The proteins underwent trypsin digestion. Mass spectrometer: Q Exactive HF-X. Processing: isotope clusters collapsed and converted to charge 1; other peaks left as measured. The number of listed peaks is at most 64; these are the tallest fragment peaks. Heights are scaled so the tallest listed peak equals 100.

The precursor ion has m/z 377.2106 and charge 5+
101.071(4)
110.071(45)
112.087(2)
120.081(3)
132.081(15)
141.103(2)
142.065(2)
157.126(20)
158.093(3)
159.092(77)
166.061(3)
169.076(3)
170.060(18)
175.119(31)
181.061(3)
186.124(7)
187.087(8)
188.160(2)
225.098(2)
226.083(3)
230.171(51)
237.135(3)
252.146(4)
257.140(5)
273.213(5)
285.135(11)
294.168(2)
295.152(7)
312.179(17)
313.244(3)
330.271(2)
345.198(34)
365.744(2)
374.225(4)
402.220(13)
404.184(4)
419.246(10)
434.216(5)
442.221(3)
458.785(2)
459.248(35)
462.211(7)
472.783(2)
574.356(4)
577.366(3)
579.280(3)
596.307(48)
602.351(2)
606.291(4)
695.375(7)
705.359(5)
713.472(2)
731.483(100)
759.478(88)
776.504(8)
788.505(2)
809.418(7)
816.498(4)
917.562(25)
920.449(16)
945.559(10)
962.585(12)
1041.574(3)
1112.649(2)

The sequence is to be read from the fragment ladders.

The precursor sits at m/z 377.2106 with charge 5+, so the neutral mass is 1881.017 Da.

y series | from C-terminus | start H2O + H+ (19.018):
y1 175.119: +156.101 = R
y2 312.179: +137.060 = H
y3 459.248: +147.069 = F
y4 596.307: +137.059 = H
y5 695.375: +99.068 = V
y6 809.418: +114.043 = N
Gap from the last y ion to MH+: 1072.61 = unidentified residues

Reading from the N-terminal end, the b series starts at a proton (1.007):
b1 345.198: +344.191 = D with the terminal +229.16
b2 402.220: +57.022 = G
b3 759.478: +357.258 = K(+229.16)
b4 945.559: +186.081 = W

From b 945.559, y 809.418 and the neutral mass: 128.05 = Q

The matched peptide reads (tmt)-DGK(tmt)WQNVHFHR and has a calculated mass of 1881.016 Da.

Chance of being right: 99%
What each peak is: 101.071: imm Q, 110.071: imm H, 112.087: imm R-17, 120.081: imm F, 158.093: y1-17, 159.092: imm W, 175.119: y1, 230.171: intact tag, 237.135: int(VH), 257.140: int(HF-28), 285.135: int(HF), 294.168: y2-18, 295.152: y2-17, 312.179: y2, 345.198: b1, 374.225: a2, 402.220: b2, 442.221: y3-17, 459.248: y3, 579.280: y4-17, 596.307: y4, 695.375: y5, 731.483: a3, 759.478: b3, 809.418: y6, 917.562: a4, 920.449: y7-17, 945.559: b4